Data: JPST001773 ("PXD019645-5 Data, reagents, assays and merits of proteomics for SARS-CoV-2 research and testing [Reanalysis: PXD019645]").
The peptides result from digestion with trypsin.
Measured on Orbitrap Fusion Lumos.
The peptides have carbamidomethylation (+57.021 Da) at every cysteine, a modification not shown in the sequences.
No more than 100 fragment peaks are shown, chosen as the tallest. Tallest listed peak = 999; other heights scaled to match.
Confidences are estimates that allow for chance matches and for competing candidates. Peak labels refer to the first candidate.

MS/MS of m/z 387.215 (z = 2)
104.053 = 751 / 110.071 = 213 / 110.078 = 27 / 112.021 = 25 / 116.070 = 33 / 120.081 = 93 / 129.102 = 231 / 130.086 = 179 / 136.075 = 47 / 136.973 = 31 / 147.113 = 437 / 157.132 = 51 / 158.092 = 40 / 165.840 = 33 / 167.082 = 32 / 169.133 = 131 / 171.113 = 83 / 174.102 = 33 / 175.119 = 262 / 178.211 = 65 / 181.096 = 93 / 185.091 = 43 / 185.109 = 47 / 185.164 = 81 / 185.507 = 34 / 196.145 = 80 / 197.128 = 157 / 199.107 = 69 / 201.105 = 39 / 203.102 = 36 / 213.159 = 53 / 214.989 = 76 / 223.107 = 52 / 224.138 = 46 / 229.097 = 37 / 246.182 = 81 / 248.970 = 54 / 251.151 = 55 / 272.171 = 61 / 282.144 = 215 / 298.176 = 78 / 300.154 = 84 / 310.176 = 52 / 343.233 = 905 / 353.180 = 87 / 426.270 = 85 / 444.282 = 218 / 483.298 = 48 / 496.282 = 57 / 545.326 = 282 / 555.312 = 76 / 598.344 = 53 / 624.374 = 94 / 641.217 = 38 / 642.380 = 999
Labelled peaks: 147.113 [y1 +K] | 246.182 [y2 +V] | 343.233 [y3 +P] | 444.282 [y4 +T] | 545.326 [y5 +T] | 642.380 [y6 +P] | 229.097 [b2 +MP] | 129.102 [y1-H2O] | 130.086 [y1-NH3] | 426.270 [y4-H2O] | 624.374 [y6-H2O] | 201.105 [a2] | 169.133 [internal PV-CO] | 171.113 [internal PT-CO] | 181.096 [internal PT-H2O] | 185.091 [internal TT-H2O] | 197.128 [internal PV] | 199.107 [internal PT] | 203.102 [internal TT] | 282.144 [internal PTT-H2O] | 298.176 [internal TPV] | 300.154 [internal PTT] | 104.053 [imm(M)]
Sequences that fit:
  MPTTPVK	confident
Formula: C34H60N8O10S; Bonds covered: 6 of 6; Order not fixed by the main ion series: none